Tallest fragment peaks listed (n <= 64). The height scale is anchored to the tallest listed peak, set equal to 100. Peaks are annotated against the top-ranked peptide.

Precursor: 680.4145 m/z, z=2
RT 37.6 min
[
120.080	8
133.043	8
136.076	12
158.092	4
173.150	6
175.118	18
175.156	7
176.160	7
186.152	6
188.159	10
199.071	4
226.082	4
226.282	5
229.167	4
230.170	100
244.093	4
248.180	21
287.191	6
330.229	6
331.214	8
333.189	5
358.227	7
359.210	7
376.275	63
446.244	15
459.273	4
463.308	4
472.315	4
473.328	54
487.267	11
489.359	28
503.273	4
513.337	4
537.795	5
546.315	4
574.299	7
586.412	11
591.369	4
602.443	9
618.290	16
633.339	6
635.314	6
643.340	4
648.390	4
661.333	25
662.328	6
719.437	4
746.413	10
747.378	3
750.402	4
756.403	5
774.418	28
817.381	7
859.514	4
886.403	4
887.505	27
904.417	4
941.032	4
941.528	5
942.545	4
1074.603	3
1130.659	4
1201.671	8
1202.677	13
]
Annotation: y1 376.275, y2 473.328, y3 586.412, b1 287.191, b2 358.227, b3 487.267, b4 574.299, b5 661.333, b6 774.418, b7 887.505, b6-18 756.403, a2 330.229, a3 459.273, a5 633.339, whole tag 230.170
Shortlist:
#1 [+229.1629]-GAESSILPK[+229.1629] (confident)
Calculated mass: 1358.8175 Da
Explained intensity: 51%
Backbone bonds with an ion: 8 of 8
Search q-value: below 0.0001
From protein: Phospholipid-transporting ATPase IF (ATP11B, Q9Y2G3)
Residues: 596-604
Organism: Homo sapiens
Order not shown by the fragments: none

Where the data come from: The material is from Homo sapiens. Protein cleavage by trypsin. These are HCD spectra acquired on Orbitrap Fusion.